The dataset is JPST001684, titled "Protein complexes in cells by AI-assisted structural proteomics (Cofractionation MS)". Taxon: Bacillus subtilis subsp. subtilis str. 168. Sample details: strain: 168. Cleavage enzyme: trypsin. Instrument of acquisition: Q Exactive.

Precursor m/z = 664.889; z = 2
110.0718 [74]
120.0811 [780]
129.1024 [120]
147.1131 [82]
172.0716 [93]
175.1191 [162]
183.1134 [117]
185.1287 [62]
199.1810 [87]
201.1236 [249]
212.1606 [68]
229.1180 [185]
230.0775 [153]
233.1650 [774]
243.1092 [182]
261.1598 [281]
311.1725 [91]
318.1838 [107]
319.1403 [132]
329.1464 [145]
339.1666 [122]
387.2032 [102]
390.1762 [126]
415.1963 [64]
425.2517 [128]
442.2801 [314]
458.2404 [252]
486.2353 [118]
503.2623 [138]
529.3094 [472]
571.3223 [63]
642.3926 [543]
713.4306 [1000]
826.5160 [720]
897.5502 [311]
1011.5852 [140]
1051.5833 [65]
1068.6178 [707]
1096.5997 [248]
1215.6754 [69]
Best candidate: LFGNALALSPGLR - 99%
PTMs: none; Elemental formula: C61H101N17O16; Bonds covered: 10 of 12; Protein: Uncharacterized oxidoreductase YcsN (ycsN, P42972); Residues: 61-73; Taxon: Bacillus subtilis; Precursor neutral mass: 1327.763 Da; Stretches of unproven order: P10-L12
Ions assigned:
175.1191: y1
442.2801: y4
529.3094: y5
642.3926: y6
713.4306: y7
826.5160: y8
897.5502: y9
1011.5852: y10
1068.6178: y11
1215.6754: y12
261.1598: b2
318.1838: b3
503.2623: b5
425.2517: y4-NH3
1051.5833: y11-NH3
415.1963: b4-NH3
486.2353: b5-NH3
233.1650: a2
172.0716: internal GN
183.1134: internal LS-H2O
185.1287: internal AL
201.1236: internal LS
243.1092: internal GNA
319.1403: internal FGN
390.1762: internal FGNA
120.0811: immonium F